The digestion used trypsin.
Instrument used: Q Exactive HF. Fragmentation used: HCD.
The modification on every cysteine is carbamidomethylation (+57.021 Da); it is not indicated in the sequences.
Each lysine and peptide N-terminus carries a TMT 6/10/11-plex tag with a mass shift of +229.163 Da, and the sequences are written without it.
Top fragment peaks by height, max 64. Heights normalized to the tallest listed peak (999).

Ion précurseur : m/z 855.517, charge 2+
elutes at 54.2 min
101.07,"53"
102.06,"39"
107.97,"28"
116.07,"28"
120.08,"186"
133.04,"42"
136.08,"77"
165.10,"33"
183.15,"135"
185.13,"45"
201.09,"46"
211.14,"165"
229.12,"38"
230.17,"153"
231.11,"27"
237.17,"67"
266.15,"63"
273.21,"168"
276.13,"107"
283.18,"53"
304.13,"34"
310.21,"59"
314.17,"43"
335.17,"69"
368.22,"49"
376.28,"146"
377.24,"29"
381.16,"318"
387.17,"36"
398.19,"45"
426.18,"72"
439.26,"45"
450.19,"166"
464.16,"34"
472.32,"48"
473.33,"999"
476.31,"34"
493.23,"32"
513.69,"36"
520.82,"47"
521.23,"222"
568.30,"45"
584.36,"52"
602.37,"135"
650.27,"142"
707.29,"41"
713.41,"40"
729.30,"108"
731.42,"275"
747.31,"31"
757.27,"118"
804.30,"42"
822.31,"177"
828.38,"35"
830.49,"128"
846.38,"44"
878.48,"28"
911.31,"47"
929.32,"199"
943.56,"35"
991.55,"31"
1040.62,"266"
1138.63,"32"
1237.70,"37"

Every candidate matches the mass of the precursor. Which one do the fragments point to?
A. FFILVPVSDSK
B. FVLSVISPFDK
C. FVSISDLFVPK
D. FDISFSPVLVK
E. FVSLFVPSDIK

Which one? C, FVSISDLFVPK. The number of matched b and y ions is 2 for A, 3 for B, 8 for C, 2 for D and 3 for E.

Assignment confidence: confident, 99%
Labelled peaks: 120.08 imm(F), 230.17 tag ion, 376.28 y1, 377.24 b1, 473.33 y2, 476.31 b2, 878.48 b6, 991.55 b7, 1138.63 b8, 1237.70 b9